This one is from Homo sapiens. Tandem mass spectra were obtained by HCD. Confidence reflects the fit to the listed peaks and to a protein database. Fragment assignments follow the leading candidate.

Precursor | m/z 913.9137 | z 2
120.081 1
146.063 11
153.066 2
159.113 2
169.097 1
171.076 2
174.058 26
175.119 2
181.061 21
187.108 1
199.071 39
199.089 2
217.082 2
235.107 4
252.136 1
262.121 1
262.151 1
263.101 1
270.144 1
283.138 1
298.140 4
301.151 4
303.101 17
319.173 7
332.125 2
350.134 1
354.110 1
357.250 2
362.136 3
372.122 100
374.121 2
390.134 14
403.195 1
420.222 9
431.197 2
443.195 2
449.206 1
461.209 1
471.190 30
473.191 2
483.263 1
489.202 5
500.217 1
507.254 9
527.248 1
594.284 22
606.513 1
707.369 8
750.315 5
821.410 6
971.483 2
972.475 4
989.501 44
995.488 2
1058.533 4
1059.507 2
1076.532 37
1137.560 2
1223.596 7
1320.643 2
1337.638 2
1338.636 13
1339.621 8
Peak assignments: 175.119 -> y1 +R, 262.151 -> y2 +S, 319.173 -> y3 +G, 420.222 -> y4 +T, 507.254 -> y5 +S, 594.284 -> y6 +S, 707.369 -> y7 +L, 821.410 -> y8 +N, 989.501 -> y10 +PA, 1076.532 -> y11 +S, 1223.596 -> y12 +F, 1337.638 -> y13 +N, 403.195 -> y4-NH3, 971.483 -> y10-H2O, 972.475 -> y10-NH3, 1059.507 -> y11-NH3, 283.138 -> int PAN, 301.151 -> int SVN, 120.081 -> imm(F)
Rank 1: [+43.0058]-MESVNFSPANLSSTGSR
Assignment confidence: highly likely
Elemental formula: C74H119N23O29S
Calculated monoisotopic mass: 1825.8265 Da
Precursor error: -7.5 ppm
Matched intensity: 33%
Protein match: HAUS augmin-like complex subunit 1 (HAUS1, Q96CS2)
Neutral mass: 1825.813 Da